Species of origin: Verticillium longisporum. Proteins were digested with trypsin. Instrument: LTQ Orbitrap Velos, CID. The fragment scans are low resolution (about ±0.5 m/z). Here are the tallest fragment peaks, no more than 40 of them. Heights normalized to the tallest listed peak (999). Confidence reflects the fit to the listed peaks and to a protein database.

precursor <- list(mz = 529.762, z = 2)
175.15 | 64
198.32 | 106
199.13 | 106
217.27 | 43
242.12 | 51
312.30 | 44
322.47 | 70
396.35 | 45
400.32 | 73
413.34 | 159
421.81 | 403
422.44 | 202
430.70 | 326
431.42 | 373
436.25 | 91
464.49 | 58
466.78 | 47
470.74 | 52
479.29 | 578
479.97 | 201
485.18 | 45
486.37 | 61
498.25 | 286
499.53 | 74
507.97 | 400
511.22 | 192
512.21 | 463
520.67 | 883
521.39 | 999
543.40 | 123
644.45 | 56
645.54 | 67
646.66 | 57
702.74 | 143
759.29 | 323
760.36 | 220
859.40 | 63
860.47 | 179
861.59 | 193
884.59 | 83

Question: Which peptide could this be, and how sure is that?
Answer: TPTGGFWHR - confident, 99%

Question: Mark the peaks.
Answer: 175.15 y1, 199.13 b2, 312.30 y2, 396.35 b5-H2O, 430.70 y7++, 479.29 y8++, 498.25 y3, 520.67 precursor-H2O++, 543.40 b6-H2O, 645.54 y4, 759.29 y6, 860.47 y7, 884.59 b8

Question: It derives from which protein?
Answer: Uncharacterized protein (BN1708_007855, A0A0G4MWD3), residues 925 to 933; it is shared, with other genes numbering 11.